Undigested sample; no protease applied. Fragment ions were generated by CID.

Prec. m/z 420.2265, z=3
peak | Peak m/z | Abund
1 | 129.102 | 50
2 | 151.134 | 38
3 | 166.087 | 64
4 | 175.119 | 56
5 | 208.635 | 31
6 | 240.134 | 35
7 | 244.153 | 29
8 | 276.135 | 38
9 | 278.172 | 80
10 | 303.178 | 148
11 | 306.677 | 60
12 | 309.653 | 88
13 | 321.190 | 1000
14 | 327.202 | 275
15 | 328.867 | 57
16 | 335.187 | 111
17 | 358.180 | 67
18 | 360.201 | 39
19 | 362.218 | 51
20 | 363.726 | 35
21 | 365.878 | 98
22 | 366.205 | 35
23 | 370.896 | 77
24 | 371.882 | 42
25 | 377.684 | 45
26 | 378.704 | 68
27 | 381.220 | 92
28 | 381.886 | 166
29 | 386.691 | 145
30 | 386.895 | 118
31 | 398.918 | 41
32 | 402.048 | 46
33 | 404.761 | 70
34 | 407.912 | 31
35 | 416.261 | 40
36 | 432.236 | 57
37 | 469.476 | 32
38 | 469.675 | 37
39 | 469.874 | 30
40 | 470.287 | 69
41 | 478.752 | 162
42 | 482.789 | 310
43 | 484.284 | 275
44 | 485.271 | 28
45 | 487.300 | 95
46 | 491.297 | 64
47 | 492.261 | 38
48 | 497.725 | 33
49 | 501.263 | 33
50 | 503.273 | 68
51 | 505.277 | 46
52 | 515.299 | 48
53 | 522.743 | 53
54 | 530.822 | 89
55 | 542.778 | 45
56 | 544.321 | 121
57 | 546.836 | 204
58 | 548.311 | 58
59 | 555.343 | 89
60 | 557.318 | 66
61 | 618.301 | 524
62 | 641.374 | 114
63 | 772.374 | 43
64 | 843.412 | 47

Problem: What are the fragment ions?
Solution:
175.12 → y1
208.64 → y3++
244.15 → y4++
276.14 → int. QF
303.18 → y2
309.65 → b5++
321.19 → y6++
358.18 → b6++
377.68 → b7-H2O++
378.70 → y7++
386.69 → b7++
416.26 → y3
432.24 → b3
478.75 → b9++
487.30 → y4
503.27 → b4
542.78 → b10++
544.32 → y5
618.30 → b5
641.37 → y6
772.37 → b7
843.41 → b8

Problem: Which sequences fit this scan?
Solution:
1. RQFADPGALQR: 0.99

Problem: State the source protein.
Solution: Zinc finger and BTB domain-containing protein 17 (ZBTB17, Q13105), residues 509 to 519.

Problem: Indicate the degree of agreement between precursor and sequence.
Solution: Theoretical m/z = 420.2265, thus error = -0.1 ppm.

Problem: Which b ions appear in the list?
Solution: b3, b4, b5, b6, b7, b8, b9 and b10.

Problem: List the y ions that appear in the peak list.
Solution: y1, y2, y3, y4, y5, y6 and y7.